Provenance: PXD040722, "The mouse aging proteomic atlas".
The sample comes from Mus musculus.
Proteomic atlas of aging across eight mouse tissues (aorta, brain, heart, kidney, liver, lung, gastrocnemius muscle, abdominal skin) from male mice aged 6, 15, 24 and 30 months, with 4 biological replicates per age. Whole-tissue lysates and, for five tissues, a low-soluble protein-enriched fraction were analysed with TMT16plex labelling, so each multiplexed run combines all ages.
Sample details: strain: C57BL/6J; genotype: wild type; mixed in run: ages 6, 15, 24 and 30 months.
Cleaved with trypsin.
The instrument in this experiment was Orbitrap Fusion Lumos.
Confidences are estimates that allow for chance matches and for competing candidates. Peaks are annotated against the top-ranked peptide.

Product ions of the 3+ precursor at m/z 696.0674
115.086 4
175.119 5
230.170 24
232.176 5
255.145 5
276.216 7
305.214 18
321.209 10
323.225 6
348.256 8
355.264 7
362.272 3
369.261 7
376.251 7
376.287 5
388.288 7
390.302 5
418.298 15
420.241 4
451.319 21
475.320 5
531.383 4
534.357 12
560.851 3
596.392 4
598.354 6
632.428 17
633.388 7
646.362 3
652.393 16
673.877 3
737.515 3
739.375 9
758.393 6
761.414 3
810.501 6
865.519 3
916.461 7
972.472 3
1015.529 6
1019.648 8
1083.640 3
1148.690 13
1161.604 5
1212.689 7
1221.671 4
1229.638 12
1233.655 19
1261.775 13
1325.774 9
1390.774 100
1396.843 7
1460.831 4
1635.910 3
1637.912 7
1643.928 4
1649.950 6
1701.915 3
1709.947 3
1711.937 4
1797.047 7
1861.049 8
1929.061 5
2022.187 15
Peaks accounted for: y(1)+ (451.319); y(2)+ (598.354); y(3)+ (761.414); b(1)+ (737.515); b(1)++ (369.261); b(4)+ (1083.640); b(5)+ (1212.689); b(6)+ (1325.774); y(2)-CH4SO+ (534.357); y(4)-CH4SO+ (810.501); b(4)-CH4SO+ (1019.648); b(5)-CH4SO+ (1148.690); b(6)-CH4SO+ (1261.775); tag ion (305.214)
Top candidate: (tmtpro)-K(tmtpro)M(ox)AQELYM(ox)K(tmtpro) (highly likely)
Modified residues: a TMTpro tag on the N-terminus, a TMTpro tag on K1, oxidation on M2, oxidation on M8 and a TMTpro tag on K9
Molecular formula: C74[13C]21H159N15[15N]6O25S2
Monoisotopic mass: 2085.1784 Da
Precursor mass error: +0.9 ppm
Intensity explained: 23%
Bonds covered: 6 of 8
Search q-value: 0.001
Taxon: Mus musculus
Precursor neutral mass: 2085.180 Da
Order taken from the database: M2-Q4